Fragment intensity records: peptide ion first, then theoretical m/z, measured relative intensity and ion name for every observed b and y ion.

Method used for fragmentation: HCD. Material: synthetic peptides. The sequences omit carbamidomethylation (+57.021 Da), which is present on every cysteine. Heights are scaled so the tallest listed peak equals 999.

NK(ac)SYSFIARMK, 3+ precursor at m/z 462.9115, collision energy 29
147.113; 160 y1
253.149; 50 y4^2
268.129; 100 b4^2
278.153; 60 y2
285.156; 470 b2
309.691; 110 y5^2
372.188; 70 b3
383.226; 100 y6^2
426.742; 240 y7^2
434.254; 130 y3
505.292; 999 y4
508.273; 290 y8^2
535.251; 10 b4
551.789; 639 y9^2
618.376; 669 y5
622.283; 70 b5
636.842; 190 y10^2
765.444; 320 y6
769.352; 20 b6
852.476; 559 y7
1015.539; 50 y8
1102.571; 20 y9

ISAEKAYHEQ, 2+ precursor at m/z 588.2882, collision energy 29
147.076; 669 y1
201.123; 240 b2
272.160; 70 b3
276.119; 110 y2
401.203; 70 b4
413.178; 100 y3
450.732; 80 b8^2
488.230; 270 y8^2
515.254; 340 b9^2
531.746; 999 y9^2
576.241; 100 y4
600.335; 80 b6
647.278; 170 y5
775.373; 240 y6
900.457; 220 b8
904.416; 130 y7
975.453; 260 y8
1029.500; 160 b9
1062.485; 280 y9

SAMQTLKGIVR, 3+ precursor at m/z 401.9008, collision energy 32
159.076; 340 b2
175.119; 350 y1
274.187; 100 y2
286.698; 100 y5^2
343.240; 50 y6^2
387.271; 70 y3
393.763; 200 y7^2
444.293; 929 y4
457.793; 230 y8^2
523.313; 529 y9^2
558.832; 170 y10^2
572.388; 659 y5
685.472; 480 y6
786.520; 999 y7
914.578; 270 y8

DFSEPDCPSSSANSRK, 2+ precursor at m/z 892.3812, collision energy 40
147.113; 40 y1
263.103; 480 b2
350.135; 140 b3
390.246; 60 y3
467.241; 60 y9^2
504.289; 70 y4
547.256; 90 y10^2
575.326; 110 y5
653.296; 90 y12^2
662.358; 140 y6
749.390; 190 y7
836.422; 210 y8
933.475; 999 y9
1093.505; 420 y10
1208.532; 130 y11
1305.585; 300 y12

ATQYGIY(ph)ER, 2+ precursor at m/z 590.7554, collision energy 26
173.092; 110 b2
175.119; 30 y1
301.151; 200 b3
304.162; 40 y2
359.152; 100 y5^2
440.684; 40 y6^2
464.214; 90 b4
504.713; 180 y7^2
521.235; 40 b5
547.191; 380 y3
555.237; 80 y8^2
634.320; 20 b6
660.275; 160 y4
717.297; 999 y5
880.360; 929 y6
1008.419; 30 y7

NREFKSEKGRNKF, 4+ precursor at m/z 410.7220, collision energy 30
166.086; 250 y1
271.151; 170 b2
294.181; 20 y2
311.177; 20 y5^2
322.510; 90 y8^3
365.209; 70 y9^3
375.224; 220 y6^2
381.698; 60 b6^2
400.194; 669 b3
408.224; 30 y3
414.231; 300 y10^3
439.746; 60 y7^2
446.220; 50 b7^2
449.569; 40 b11^3
483.262; 999 y8^2
492.267; 450 b12^3
509.279; 30 y12^3
510.267; 60 b8^2
547.262; 360 b4
621.347; 190 y5
675.357; 170 b5
749.442; 100 y6
965.516; 40 y8

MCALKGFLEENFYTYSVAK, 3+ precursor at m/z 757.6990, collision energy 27
147.113; 90 y1
218.150; 150 y2
284.160; 40 y5^2
292.078; 330 b2
317.218; 60 y3
363.116; 230 b3
404.250; 200 y4
416.216; 40 y7^2
461.238; 60 b8^2
476.200; 130 b4
525.759; 100 b9^2
567.314; 210 y5
590.280; 170 b10^2
647.302; 230 b11^2
661.316; 80 b6
668.361; 749 y6
720.836; 150 b12^2
808.384; 180 b7
831.425; 999 y7
898.449; 100 y15^2
921.469; 190 b8
954.991; 50 y16^2
978.493; 400 y8
990.509; 270 y17^2
1050.511; 210 b9
1070.525; 180 y18^2
1092.536; 240 y9
1179.554; 160 b10
1221.579; 150 y10
1293.597; 170 b11
1350.621; 80 y11
1667.795; 60 y14

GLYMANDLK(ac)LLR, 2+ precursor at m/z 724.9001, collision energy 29
171.113; 70 b2
175.119; 180 y1
288.203; 130 y2
334.176; 470 b3
400.255; 10 y6^2
401.287; 170 y3
465.217; 40 b4
536.254; 30 b5
558.316; 20 y9^2
571.393; 230 y4
639.847; 100 y10^2
684.477; 230 y5
799.504; 200 y6
913.547; 659 y7
984.584; 999 y8
1115.624; 549 y9
1278.688; 140 y10

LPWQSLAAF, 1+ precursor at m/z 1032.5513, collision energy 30
211.144; 400 b2
397.223; 400 b3
525.282; 974 b4
612.314; 999 b5
725.398; 375 b6
796.435; 350 b7
867.472; 225 b8
919.467; 175 y8

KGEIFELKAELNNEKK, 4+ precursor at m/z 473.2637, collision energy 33
138.108; 59 y2^2
147.113; 441 y1
186.124; 88 b2
259.650; 88 y4^2
275.208; 500 y2
315.166; 294 b3
316.672; 59 y5^2
358.536; 88 y9^3
373.214; 147 y6^2
396.231; 264 y10^3
404.250; 235 y3
428.250; 999 b4
437.735; 88 y7^2
473.254; 852 y8^2
488.268; 59 y12^3
508.792; 147 b9^2
518.293; 558 y4
525.963; 59 y13^3
537.301; 646 y9^2
539.282; 59 b14^3
573.314; 382 b10^2
575.319; 382 b5
587.984; 118 y15^3
593.843; 323 y10^2
629.856; 118 b11^2
632.336; 529 y5
658.364; 264 y11^2
686.877; 59 b12^2
704.361; 382 b6
731.899; 646 y12^2
745.420; 264 y6
788.441; 176 y13^2
817.445; 382 b7
874.463; 176 y7
945.500; 441 y8
1073.595; 88 y9

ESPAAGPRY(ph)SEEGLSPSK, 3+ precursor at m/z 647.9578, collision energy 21
217.082; 85 b2
331.198; 64 y3
418.230; 85 y4
456.209; 21 b5
531.314; 21 y5
588.335; 149 y6
715.322; 191 y12^2
717.378; 106 y7
743.832; 999 y13^2
779.351; 383 y14^2
814.869; 106 y15^2
846.420; 43 y8
863.396; 489 y16^2

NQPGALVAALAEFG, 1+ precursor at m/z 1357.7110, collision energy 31
243.109; 529 b2
340.162; 160 b3
397.183; 120 b4
468.220; 340 b5
581.304; 589 b6
607.309; 90 y6
680.373; 959 b7
751.410; 629 b8
777.414; 150 y8
822.447; 999 b9
890.498; 100 y9
935.531; 539 b10
1006.568; 300 b11
1115.609; 200 y12

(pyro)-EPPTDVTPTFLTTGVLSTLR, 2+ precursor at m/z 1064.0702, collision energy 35
175.119; 90 y1
209.092; 160 b2
288.203; 140 y2
306.145; 60 b3
389.251; 40 y3
407.193; 30 b4
476.283; 100 y4
522.219; 350 b5
589.367; 120 y5
621.288; 50 b6
688.435; 20 y6
703.406; 20 y13^2
722.336; 190 b7
745.457; 100 y7
846.504; 100 y8
947.552; 210 y9
1060.636; 170 y10
1207.704; 100 y11
1308.752; 50 y12
1405.805; 999 y13
1506.853; 320 y14
1605.921; 80 y15
1720.948; 10 y16